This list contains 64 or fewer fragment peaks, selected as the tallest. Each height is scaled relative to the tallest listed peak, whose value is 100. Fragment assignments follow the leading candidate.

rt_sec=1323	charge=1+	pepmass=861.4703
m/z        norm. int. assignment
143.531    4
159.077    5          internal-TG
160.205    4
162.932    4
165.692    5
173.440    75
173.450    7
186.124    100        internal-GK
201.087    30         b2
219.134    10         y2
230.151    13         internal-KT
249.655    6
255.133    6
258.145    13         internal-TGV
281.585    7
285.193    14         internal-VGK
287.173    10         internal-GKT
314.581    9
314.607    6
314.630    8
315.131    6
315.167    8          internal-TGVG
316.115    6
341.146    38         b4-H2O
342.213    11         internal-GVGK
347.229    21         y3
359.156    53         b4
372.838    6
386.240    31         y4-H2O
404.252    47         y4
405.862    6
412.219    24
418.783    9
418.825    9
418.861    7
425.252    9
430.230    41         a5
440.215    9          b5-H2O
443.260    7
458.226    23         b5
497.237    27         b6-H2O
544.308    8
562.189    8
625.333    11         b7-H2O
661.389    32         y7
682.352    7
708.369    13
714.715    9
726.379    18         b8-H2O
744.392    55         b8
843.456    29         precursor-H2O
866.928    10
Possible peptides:
  AETGVGKTV: 99%
Formula: C36H64N10O14; Matched intensity: 70%; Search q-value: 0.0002; From protein: Elongin-A (ELOA, Q14241); Residues: 44-52; Species: Homo sapiens; Neutral mass: 860.463 Da; Order taken from the database: A1-E2, T3-G4

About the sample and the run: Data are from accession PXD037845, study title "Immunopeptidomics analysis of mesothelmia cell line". The sample originates from Homo sapiens. Cryomilled cells lysed in IGEPAL buffer; HLA-I complexes captured with W6/32 antibody, eluted with 10% acetic acid, RP-HPLC fractionated into 48 fractions concatenated to 10; nanoLC C18 Orbitrap Fusion DDA, HCD, no enzyme. The peptides were measured without protease digestion. Instrument for these spectra: Orbitrap Fusion.